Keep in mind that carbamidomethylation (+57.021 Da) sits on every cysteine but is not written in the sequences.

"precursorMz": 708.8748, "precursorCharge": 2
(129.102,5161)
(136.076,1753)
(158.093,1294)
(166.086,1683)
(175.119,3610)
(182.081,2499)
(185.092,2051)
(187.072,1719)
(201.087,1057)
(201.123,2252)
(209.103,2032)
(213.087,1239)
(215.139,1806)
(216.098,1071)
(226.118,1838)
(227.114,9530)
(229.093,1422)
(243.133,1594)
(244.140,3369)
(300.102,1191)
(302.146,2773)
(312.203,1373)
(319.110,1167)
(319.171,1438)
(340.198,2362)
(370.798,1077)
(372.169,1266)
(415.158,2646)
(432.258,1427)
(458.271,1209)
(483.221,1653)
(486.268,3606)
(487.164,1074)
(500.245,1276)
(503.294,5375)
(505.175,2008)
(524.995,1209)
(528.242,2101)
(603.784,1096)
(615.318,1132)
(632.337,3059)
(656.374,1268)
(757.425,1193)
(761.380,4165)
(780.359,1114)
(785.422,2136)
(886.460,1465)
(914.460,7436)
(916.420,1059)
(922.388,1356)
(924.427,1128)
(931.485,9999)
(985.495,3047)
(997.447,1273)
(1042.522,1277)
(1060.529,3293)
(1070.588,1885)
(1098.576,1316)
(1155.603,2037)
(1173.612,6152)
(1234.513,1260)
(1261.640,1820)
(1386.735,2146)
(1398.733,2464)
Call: SRLEGIEEALGSR [99%]
PTMs: none
Chemical formula: C58H101N19O22
Calculated mass: 1415.7369 Da
Mass error: -1.3 ppm
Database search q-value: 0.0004
Observed mass: 1415.735 Da
Cleavage: one end was not made by the enzyme
Order not fixed by the main ion series: S1-R2, G5-I6
Annotation:
931.49,y9
227.11,b2-17
914.46,b8
1173.61,y11
503.29,y5
761.38,y7
175.12,y1
486.27,b4
244.14,b2
1060.53,y10
632.34,y6
985.50,b9
302.15,y3-17
340.20,b3-17
785.42,b7
1155.60,b11
1070.59,a10
215.14,internal-LE-28
187.07,internal-EG
243.13,internal-LE
886.46,a8
319.17,y3
432.26,y4
1098.58,b10
158.09,y1-17
1042.52,y10-18
656.37,b6
458.27,a4
757.43,a7
201.09,internal-EA

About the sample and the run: Sample origin: Caenorhabditis elegans. Experimental condition: strain: syp-4::ha(ie29); gfp::cosa-1(meIs8); genotype: HA-tagged SYP-4, GFP-tagged COSA-1; material: meiotic nuclei from germline; time: young adult (48 hours after L1); medium: peptone-enriched nematode growth medium with E. coli OP50; treatment: bait: anti-HA antibody (SYP-4::HA); extract: anti-HA immunoprecipitation, in-gel digestion. Peptides were produced with chymotrypsin as the protease.